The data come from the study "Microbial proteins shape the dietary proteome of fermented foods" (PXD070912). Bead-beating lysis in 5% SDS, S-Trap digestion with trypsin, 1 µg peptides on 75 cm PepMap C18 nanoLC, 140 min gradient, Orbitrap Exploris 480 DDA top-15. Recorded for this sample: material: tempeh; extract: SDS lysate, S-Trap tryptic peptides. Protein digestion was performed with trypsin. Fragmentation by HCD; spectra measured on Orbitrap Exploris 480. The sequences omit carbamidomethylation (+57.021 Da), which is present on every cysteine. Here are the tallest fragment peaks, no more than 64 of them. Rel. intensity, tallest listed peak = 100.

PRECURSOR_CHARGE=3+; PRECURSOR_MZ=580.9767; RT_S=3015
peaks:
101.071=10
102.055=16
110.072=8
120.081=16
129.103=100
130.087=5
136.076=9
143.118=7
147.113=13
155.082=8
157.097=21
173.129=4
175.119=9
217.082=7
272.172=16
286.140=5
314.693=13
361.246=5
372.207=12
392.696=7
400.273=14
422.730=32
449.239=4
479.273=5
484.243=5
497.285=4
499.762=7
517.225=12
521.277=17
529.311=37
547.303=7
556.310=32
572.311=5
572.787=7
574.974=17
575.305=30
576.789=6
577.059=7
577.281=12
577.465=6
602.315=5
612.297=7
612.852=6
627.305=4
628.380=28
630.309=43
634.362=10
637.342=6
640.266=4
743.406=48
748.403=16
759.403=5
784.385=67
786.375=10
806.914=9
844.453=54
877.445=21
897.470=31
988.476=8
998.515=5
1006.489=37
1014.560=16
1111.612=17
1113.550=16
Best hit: KGESDLPGLTDVEKPR, firm
Molecular formula: C74H125N21O27
Calculated mass: 1739.9054 Da
Backbone bonds with an ion: 11 of 15
Measured neutral mass: 1739.908 Da
Order not fixed by the main ion series: G2-D5, E13-K14
Assigned peaks: imm(E) 102.06 | PG internal 155.08 | y_1+ 175.12 | ES internal 217.08 | y_2+ 272.17 | y_5++ 314.69 | y_6++ 372.21 | b_8++ 392.70 | y_7++ 422.73 | b_9++ 449.24 | y_8++ 479.27 | PGLTD internal 484.24 | b_10++ 499.76 | b_5+ 517.23 | y_4+ 529.31 | y_10-H2O++ 547.30 | y_10++ 556.31 | parent-H2O+++ 574.97 | parent-NH3+++ 575.31 | a_6+ 602.32 | b_6-H2O+ 612.30 | y_11++ 612.85 | y_5+ 628.38 | b_6+ 630.31 | y_6+ 743.41 | b_8+ 784.39 | y_15++ 806.91 | y_7+ 844.45 | b_9+ 897.47 | b_10+ 998.52 | y_9+ 1014.56 | y_10+ 1111.61 | b_11+ 1113.55